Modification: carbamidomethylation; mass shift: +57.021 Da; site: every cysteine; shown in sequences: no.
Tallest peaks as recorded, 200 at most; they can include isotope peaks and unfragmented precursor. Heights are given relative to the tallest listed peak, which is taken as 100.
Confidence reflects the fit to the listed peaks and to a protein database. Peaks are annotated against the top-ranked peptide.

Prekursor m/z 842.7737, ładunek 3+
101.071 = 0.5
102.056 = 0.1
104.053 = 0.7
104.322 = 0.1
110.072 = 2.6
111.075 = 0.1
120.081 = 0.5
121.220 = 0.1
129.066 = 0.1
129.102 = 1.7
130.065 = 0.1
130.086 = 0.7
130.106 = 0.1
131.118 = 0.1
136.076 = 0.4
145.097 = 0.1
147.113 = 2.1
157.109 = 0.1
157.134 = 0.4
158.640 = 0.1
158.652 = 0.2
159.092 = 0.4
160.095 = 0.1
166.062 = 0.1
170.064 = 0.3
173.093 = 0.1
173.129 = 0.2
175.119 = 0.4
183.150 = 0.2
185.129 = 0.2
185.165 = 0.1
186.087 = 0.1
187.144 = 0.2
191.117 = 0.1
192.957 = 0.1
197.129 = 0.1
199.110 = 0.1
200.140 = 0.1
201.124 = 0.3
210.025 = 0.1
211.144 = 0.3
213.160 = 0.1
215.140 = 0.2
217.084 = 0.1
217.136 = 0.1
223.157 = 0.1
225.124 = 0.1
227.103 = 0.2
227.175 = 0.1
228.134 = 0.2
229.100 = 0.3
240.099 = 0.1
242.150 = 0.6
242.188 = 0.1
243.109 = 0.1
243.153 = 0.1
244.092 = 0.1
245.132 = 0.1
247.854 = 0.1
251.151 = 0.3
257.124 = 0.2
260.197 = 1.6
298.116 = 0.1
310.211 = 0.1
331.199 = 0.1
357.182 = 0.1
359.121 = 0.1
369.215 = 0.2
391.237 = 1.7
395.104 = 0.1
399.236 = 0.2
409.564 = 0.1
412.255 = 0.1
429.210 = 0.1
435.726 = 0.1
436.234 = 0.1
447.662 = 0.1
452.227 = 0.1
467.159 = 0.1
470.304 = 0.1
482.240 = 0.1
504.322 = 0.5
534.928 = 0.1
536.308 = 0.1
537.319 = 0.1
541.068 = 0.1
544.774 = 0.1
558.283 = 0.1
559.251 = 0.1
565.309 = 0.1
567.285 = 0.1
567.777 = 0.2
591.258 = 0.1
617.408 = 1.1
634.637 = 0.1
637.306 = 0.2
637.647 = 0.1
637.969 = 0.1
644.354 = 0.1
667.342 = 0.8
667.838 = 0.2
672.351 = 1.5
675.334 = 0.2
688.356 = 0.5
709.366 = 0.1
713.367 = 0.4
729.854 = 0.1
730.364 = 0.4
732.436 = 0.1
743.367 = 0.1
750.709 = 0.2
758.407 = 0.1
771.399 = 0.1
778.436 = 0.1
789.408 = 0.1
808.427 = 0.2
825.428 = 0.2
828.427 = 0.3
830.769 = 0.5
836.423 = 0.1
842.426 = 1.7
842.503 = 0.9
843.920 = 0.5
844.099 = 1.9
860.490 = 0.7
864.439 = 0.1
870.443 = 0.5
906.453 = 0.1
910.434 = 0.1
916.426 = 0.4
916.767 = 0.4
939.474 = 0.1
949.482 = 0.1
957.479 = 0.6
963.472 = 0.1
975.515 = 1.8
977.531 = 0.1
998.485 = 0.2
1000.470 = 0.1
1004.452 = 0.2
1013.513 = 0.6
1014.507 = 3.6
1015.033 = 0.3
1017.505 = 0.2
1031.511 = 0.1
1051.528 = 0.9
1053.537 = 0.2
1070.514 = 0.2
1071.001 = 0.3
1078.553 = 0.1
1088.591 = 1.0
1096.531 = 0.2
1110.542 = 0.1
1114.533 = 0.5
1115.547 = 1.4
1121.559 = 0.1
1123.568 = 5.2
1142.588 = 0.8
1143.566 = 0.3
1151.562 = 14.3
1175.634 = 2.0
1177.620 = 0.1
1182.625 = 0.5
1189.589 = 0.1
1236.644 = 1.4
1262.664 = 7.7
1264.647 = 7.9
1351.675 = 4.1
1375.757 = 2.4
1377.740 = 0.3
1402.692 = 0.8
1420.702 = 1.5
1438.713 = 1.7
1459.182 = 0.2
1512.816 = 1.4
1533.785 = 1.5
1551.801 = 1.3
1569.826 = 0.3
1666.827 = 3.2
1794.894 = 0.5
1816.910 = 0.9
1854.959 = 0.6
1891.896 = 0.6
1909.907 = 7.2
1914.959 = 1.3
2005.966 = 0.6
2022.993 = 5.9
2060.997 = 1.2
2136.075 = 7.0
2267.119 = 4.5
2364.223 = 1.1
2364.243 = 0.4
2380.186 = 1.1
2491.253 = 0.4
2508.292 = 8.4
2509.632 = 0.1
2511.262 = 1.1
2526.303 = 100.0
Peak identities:
147.113 y1
260.197 y2
391.237 y3
504.322 y4
617.408 y5
732.436 y6
860.490 y7
975.515 y8
1088.591 y9
1175.634 y10
1262.664 y11
1375.757 y12
1512.816 y13
1569.826 y14
1854.959 y17
399.236 b3
672.351 b5
870.443 b7
435.726 b7 2+
957.479 b8
1014.507 b9
1151.562 b10
1264.647 b11
1351.675 b12
1438.713 b13
1551.801 b14
1666.827 b15
1794.894 b16
1909.907 b17
2022.993 b18
2136.075 b19
2267.119 b20
2380.186 b21
129.102 y1-H2O
130.086 y1-NH3
242.188 y2-H2O
191.117 b3-H2O 2+
939.474 b8-H2O
567.285 b10-H2O 2+
567.777 b10-NH3 2+
667.342 b12-H2O 2+
1420.702 b13-H2O
1533.785 b14-H2O
1891.896 b17-H2O
2005.966 b18-NH3
644.354 a5
1123.568 a10
2526.303 p
173.129 internal-LS-CO
183.150 internal-LP-CO
199.110 internal-PT
201.124 internal-LS
211.144 internal-LP
217.136 internal-LM-CO
223.157 internal-HL-CO
227.175 internal-LL
244.092 internal-DQ
245.132 internal-LM
251.151 internal-HL
359.121 internal-DQD
101.071 imm(Q)
102.056 imm(E)
104.053 imm(M)
110.072 imm(H)
111.075 imm(H) M+1
130.106 y1-H2O M+1
667.838 b12-H2O 2+ M+1
Leading candidate: RIECLPTSGHLSSLDQDLLMLK
Posterior probability: 0.99
Modifications: only the fixed ones
Chemical formula: C108H184N30O35S2
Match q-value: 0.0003
Protein match: Oxysterol-binding protein-related protein 11 (OSBPL11, Q9BXB4)
Residues: 237-258
Residues whose order the peaks leave open: R1-E3, C4-L5, P6-T7

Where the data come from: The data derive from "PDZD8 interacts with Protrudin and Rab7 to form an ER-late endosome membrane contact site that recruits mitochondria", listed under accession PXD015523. Taxonomy: Homo sapiens. The study identifies interaction partners of the ER protein PDZD8 and of Protrudin (ZFYVE27) to characterise an ER–late endosome membrane contact site. Endogenous proteins were immunoprecipitated from crosslinked HCT116 cells with anti-PDZD8 or anti-Protrudin antibodies, or without antibody as control, in three biological replicates each, and analysed by label-free mass spectrometry. Proteins were cut into peptides with trypsin. For these measurements the instrument was Q Exactive Plus. Peaks come from MaxQuant's processed lists, in which most multiply charged fragments are given as 1+.